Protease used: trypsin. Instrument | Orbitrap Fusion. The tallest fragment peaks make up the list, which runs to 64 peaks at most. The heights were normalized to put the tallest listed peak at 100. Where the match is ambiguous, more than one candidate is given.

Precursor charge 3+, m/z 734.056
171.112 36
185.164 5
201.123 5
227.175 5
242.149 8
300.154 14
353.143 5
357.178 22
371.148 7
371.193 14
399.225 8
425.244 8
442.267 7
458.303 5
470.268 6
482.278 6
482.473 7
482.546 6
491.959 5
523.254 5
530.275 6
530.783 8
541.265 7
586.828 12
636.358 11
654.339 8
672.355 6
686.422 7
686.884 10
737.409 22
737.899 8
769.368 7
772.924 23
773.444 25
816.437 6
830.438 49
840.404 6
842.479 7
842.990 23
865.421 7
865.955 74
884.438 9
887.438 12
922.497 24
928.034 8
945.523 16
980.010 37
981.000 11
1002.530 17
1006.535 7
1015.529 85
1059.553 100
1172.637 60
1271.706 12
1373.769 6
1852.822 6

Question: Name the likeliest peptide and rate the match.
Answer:
  AVADLADATTVIGGGDSVNAVKR - 99%

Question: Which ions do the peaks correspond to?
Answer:
686.422 → y6+
945.523 → y9+
1002.530 → y10+
1059.553 → y11+
530.275 → y11++
1172.637 → y12+
586.828 → y12++
1271.706 → y13+
636.358 → y13++
686.884 → y14++
737.409 → y15++
772.924 → y16++
830.438 → y17++
865.955 → y18++
922.497 → y19++
980.010 → y20++
1015.529 → y21++
171.112 → b2+
242.149 → b3+
357.178 → b4+
1006.535 → y21-H2O++
201.123 → internal TV
300.154 → internal ADL
371.193 → internal ADLA
399.225 → internal VADL

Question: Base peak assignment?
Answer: At m/z 1059.553 the ion is y11+, which denotes the last 11 residues (GGGDSVNAVKR), charge 1+.

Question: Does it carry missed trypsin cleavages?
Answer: Count: 1. Location: after K22.

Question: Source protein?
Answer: Phosphoglycerate kinase (pgk, A0AA41K8E6, Enterocloster citroniae), residues 347 to 369.